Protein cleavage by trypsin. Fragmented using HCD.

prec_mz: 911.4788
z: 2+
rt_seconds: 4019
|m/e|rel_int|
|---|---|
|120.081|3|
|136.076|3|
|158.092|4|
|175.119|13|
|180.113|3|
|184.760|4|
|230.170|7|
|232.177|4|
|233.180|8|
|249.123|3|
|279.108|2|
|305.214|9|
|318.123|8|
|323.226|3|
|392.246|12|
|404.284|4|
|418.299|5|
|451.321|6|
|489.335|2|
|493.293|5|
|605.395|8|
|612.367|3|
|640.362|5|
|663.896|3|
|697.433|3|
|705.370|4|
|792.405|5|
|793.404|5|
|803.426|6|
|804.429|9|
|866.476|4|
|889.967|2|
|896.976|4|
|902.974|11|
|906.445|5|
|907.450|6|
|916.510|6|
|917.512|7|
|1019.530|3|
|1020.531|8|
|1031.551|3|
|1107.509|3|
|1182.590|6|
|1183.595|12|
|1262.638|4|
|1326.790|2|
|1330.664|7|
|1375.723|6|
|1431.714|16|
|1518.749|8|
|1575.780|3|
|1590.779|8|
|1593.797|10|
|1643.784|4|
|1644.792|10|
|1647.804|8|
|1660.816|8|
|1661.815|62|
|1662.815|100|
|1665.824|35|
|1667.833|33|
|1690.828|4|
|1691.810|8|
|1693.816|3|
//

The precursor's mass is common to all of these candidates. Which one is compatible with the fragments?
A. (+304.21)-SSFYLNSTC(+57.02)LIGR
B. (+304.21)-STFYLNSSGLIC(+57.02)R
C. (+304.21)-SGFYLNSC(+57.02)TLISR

Candidate B: (+304.21)-STFYLNSSGLIC(+57.02)R. Compare the matched b and y ions: 2 for A, 11 for B and 2 for C.

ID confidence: near certain, 99%
Marked peaks:
y1: 175.119
b1: 392.246
whole tag: 305.214
y2-17: 318.123
b4: 803.426
b5: 916.510
y10: 1182.590
y8+i: 907.450
y8: 906.445
b2: 493.293
y7: 792.405
b3: 640.362
y6: 705.370
y1-17: 158.092
y9: 1019.530
a3: 612.367
imm F: 120.081
imm Y: 136.076